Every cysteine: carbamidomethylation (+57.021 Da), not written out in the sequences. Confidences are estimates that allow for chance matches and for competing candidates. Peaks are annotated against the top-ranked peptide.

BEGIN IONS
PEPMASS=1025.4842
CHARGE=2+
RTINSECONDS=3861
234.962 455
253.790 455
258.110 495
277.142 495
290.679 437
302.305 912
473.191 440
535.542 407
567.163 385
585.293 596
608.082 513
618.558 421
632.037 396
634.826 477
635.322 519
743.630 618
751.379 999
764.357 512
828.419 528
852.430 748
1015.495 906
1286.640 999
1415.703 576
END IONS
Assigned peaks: 764.357 (y6), 1286.640 (b10)
Proposed peptide: YKTELCRTFSESGRCR (prob. 60%)
Neutral mass: 2048.954 Da

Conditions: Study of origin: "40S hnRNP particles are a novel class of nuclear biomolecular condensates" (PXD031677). The sample material stems from Homo sapiens. The digestion used trypsin.